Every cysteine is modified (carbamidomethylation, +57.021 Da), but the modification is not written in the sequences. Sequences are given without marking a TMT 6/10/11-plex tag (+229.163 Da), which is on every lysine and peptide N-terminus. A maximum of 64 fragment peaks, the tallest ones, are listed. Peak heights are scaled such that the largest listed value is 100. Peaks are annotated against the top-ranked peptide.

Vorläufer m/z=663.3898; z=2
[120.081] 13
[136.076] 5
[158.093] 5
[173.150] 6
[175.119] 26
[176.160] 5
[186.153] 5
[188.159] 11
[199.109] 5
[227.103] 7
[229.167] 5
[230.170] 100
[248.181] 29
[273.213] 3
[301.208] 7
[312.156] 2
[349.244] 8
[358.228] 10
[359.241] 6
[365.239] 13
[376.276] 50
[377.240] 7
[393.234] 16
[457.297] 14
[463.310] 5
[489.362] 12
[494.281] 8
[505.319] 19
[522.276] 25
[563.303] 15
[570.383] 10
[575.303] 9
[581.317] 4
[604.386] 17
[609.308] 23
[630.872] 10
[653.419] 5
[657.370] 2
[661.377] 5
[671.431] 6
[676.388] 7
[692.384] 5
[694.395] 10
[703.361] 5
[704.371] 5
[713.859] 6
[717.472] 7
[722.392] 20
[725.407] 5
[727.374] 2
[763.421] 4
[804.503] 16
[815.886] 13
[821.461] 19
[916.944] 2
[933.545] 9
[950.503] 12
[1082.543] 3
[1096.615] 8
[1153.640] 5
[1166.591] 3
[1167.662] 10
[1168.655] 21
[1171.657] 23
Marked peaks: y1 +K = 376.276, y2 +E = 505.319, y3 +V = 604.386, y4 +L = 717.472, y4(2+) = 359.241, y5 +S = 804.503, y6 +E = 933.545, b1 +Y = 393.234, b2 +E = 522.276, b3 +S = 609.308, b4 +L = 722.392, b5 +V = 821.461, b6 +E = 950.503, a1 = 365.239, a2 = 494.281, a3 = 581.317, a4 = 694.395, imm. Y = 136.076, intact tag = 230.170
Ranked matches: {"YESLVEK": "very high"}
Modifications: only the fixed ones | Formula: C55[13C]8H102N10[15N]2O18 | Precursor error: +0.5 ppm | Share of listed intensity explained: 51% | Backbone bonds with an ion: 6 of 6 | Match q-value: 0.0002 | Protein: Deoxycytidine kinase (DCK, P27707) | Taxon: Homo sapiens | Neutral mass: 1324.765 Da | Order taken from the database: none

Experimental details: Organism(s): Homo sapiens. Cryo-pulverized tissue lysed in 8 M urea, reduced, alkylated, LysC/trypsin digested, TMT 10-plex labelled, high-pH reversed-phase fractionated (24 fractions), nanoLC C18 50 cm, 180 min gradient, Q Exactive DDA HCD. Recorded for this sample: material: lung tissue; clinical group: never-smoker lung adenocarcinoma without EGFR or ALK alteration; extract: tryptic peptides, high-pH reversed-phase fraction, global proteome; fraction: 16. Proteolysis was carried out with trypsin. Fragmentation by HCD; spectra measured on Q Exactive.